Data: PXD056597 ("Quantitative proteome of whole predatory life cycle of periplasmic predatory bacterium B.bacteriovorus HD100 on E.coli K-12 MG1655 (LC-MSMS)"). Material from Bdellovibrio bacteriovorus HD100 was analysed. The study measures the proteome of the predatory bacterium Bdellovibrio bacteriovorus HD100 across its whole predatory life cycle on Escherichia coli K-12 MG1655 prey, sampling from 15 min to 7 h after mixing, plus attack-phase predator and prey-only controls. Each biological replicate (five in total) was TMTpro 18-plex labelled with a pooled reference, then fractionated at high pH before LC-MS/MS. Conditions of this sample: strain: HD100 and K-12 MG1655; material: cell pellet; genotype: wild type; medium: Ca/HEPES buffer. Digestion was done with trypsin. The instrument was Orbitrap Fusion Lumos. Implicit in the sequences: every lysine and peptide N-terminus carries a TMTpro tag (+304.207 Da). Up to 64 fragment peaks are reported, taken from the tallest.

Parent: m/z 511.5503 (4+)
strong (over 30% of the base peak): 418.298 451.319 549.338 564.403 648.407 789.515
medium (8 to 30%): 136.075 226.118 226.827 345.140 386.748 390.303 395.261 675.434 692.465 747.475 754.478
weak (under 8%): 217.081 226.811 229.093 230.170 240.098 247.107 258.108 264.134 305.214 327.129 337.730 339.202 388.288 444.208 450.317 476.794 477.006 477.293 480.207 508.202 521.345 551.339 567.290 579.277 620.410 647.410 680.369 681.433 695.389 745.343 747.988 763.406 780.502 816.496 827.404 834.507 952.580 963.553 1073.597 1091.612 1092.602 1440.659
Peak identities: y1 at 451.319; y2 at 564.403; y3 at 692.465; y4 at 789.515; y4(2+) at 395.261; y5 at 952.580; y5(2+) at 476.794; b1 at 418.298; b2 at 549.338; b3 at 648.407; b4 at 747.475; b5 at 834.507; b6 at 963.553; b7 at 1091.612; y3-17 at 675.434; y4-17(2+) at 386.748; b5-18 at 816.496; b7-18 at 1073.597; a1 at 390.303; a2 at 521.345; a3 at 620.410; internal-SE at 217.081; internal-PQ at 226.118; internal-EQ-18 at 240.098; internal-EQ at 258.108; internal-SEQ-18 at 327.129; internal-PQL at 339.202; internal-SEQ at 345.140; internal-VSEQ at 444.208; internal-SEQY at 508.202; Imm-Y at 136.075; tag ion at 305.214; y5(2+) M+1 at 477.293
Candidate: LMVVSEQYPQLK, probability 99%
Explained intensity: 84%
Backbone bonds with an ion: 11 of 11
Organism: Bdellovibrio bacteriovorus
Observed mass: 2042.172 Da
Residues whose order the peaks leave open: none